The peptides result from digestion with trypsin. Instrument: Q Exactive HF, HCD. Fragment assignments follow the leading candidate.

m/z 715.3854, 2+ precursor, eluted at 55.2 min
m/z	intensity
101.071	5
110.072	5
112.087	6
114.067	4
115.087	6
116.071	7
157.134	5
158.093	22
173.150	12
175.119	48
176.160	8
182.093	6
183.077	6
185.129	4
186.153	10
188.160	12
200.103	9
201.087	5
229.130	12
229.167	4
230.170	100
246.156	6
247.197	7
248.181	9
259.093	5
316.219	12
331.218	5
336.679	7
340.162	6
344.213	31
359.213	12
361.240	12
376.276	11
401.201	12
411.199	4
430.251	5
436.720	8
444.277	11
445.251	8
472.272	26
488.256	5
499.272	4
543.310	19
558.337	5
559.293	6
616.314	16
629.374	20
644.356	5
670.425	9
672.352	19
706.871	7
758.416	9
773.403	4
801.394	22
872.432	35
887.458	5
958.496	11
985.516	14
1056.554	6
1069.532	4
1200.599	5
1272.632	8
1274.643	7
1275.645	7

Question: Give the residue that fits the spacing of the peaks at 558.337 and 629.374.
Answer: The separation is 71.037, consistent with alanine (A) at residue mass 71.037.

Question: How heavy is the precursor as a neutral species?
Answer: 1428.756 Da, calculated as (m/z − 1.00728) × 2.

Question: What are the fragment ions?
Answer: 101.071 is imm Q | 112.087 is imm R-NH3 | 157.134 is int AL-CO | 158.093 is y1-NH3+ | 175.119 is y1+ | 183.077 is int AE-H2O | 185.129 is int AL | 200.103 is int QA | 201.087 is int AE | 229.130 is y2-NH3+ | 230.170 is intact tag | 246.156 is y2+ | 259.093 is int EE | 316.219 is a1+ | 344.213 is b1+ | 444.277 is a2+ | 445.251 is y4+ | 472.272 is b2+ | 543.310 is b3+ | 558.337 is y5+ | 629.374 is y6+ | 644.356 is a4+ | 672.352 is b4+ | 706.871 is parent-NH3++ | 758.416 is y7+ | 773.403 is a5+ | 801.394 is b5+ | 872.432 is b6+ | 887.458 is y8+ | 958.496 is y9+ | 985.516 is b7+ | 1056.554 is b8+ | 1069.532 is y10-NH3+

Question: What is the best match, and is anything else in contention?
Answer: [TMT6plex]-NQAEEALAQAR (prob. 99%)

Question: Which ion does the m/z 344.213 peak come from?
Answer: m/z 344.213 is due to b1+, that is, the first residue (N), charge 1+.